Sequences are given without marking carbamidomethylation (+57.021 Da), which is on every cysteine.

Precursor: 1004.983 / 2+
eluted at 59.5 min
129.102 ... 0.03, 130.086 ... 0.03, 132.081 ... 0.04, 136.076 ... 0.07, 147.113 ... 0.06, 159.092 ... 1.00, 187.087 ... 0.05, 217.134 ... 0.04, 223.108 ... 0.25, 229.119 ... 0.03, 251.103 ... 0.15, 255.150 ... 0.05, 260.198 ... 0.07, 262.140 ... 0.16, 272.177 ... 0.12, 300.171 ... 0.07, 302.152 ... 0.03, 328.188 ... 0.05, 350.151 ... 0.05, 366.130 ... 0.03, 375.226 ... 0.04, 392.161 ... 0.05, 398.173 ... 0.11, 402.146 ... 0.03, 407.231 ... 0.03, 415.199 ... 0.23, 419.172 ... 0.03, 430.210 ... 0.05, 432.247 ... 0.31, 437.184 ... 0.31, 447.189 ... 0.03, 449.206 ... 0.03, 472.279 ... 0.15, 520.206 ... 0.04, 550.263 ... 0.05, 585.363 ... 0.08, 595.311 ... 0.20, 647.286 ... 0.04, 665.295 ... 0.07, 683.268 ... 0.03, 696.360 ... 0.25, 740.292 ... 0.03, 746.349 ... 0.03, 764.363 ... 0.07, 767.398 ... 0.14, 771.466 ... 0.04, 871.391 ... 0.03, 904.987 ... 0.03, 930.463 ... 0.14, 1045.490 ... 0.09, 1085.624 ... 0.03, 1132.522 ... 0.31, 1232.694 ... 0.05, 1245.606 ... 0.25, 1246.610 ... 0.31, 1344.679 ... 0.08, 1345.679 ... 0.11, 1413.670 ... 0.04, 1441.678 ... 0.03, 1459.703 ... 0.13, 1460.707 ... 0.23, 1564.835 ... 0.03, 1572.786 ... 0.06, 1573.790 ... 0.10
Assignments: 147.113 [y1 +K] | 262.140 [y2 +D] | 375.226 [y3 +I] | 432.247 [y4 +G] | 595.311 [y5 +Y] | 696.360 [y6 +T] | 767.398 [y7 +A] | 930.463 [y8 +Y] | 1045.490 [y9 +D] | 1132.522 [y10 +S] | 1245.606 [y11 +L] | 1344.679 [y12 +V] | 1459.703 [y13 +D] | 1572.786 [y14 +L] | 251.103 [b2 +SY] | 437.184 [b3 +W] | 550.263 [b4 +L] | 665.295 [b5 +D] | 764.363 [b6 +V] | 129.102 [y1-H2O] | 130.086 [y1-NH3] | 1441.678 [y13-H2O] | 419.172 [b3-H2O] | 647.286 [b5-H2O] | 746.349 [b6-H2O] | 223.108 [a2] | 229.119 [internal LD] | 272.177 [internal WL-CO] | 300.171 [internal WL] | 328.188 [internal LDV] | 350.151 [internal YW] | 366.130 [internal SDY] | 415.199 [internal WLD] | 449.206 [internal YGID] | 136.076 [immonium Y] | 159.092 [immonium W] | 1246.610 [y11 isotope] | 1345.679 [y12 isotope] | 1460.707 [y13 isotope] | 1573.790 [y14 isotope]
Best hit: SYWLDVLSDYATYGIDK (very high)
Monoisotopic mass: 2007.9466 Da | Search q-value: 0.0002 | Specificity: one end was not made by the enzyme | Order not fixed by the main ion series: S1-Y2

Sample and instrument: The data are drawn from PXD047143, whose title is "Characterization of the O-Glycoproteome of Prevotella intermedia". organism=Prevotella intermedia ATCC 25611 = DSM 20706. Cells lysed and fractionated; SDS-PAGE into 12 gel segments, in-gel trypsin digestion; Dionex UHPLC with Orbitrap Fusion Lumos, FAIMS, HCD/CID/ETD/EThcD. The sample: strain: ATCC 25611. The protease used was trypsin. Instrument: Orbitrap Fusion Lumos.